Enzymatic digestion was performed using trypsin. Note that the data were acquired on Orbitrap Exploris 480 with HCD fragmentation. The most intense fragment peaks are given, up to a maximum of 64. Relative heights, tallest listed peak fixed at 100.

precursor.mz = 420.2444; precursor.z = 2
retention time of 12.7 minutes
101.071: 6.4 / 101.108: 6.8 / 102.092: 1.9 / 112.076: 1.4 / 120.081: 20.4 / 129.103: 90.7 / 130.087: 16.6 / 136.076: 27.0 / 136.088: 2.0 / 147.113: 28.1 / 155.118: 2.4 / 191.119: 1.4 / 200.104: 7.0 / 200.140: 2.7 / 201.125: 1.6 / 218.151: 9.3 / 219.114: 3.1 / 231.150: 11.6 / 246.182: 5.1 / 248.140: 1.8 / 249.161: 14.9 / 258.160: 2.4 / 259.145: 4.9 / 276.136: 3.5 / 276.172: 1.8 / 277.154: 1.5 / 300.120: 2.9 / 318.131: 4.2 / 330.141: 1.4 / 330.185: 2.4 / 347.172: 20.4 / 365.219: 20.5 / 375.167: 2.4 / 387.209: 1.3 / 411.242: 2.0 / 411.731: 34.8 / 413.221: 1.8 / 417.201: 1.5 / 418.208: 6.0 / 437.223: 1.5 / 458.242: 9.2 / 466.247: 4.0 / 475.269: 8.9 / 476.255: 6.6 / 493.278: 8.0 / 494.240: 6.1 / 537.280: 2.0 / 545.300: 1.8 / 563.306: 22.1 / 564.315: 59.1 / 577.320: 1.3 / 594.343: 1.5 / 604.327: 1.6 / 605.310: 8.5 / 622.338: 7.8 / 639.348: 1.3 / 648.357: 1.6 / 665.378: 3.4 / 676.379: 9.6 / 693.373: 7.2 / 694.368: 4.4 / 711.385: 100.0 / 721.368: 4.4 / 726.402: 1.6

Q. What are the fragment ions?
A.
147.113 → y1
218.151 → y2
365.219 → y3
493.278 → y4
564.315 → y5
711.385 → y6
276.172 → b2
475.269 → b4
622.338 → b5
693.373 → b6
129.103 → y1-18
130.087 → y1-17
200.140 → y2-18
201.125 → y2-17
476.255 → y4-17
258.160 → b2-18
259.145 → b2-17
330.185 → b3-17
458.242 → b4-17
604.327 → b5-18
605.310 → b5-17
101.108 → a1
594.343 → a5
665.378 → a6
411.242 → prec-18(2+)
411.731 → prec-17(2+)
191.119 → int. FA-28
200.104 → int. AQ
219.114 → int. FA
248.140 → int. QF-28
276.136 → int. QF
347.172 → int. FAQ
418.208 → int. AQFA
494.240 → int. FAQF
101.071 → immonium Q
120.081 → immonium F

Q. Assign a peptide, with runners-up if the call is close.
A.
1. KFAQFAK (firm)

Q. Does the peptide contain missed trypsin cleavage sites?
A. 1 altogether: after K1.

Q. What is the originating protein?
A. Indolepyruvate oxidoreductase subunit IorA (SAMN02745219_00227, A0A1M6APK7, Desulfofundulus thermosubterraneus), residues 125 to 131.